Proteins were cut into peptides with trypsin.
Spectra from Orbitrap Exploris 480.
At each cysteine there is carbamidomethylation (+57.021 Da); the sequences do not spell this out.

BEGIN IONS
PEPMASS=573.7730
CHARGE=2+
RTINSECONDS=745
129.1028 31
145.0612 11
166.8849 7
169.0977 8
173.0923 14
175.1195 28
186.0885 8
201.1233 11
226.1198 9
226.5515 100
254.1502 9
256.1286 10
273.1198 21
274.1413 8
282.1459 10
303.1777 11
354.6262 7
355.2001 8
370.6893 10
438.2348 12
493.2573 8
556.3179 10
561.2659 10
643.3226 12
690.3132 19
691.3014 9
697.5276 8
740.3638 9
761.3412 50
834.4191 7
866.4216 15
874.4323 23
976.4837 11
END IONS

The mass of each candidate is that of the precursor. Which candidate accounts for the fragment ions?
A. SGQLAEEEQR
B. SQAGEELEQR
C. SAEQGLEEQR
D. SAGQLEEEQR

Select A (SGQLAEEEQR).

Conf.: firm, 99%
Interpreted peaks: y1 = 175.1195; y2 = 303.1777; y4 = 561.2659; y5 = 690.3132; y6 = 761.3412; y7 = 874.4323; b2 = 145.0612; b3 = 273.1198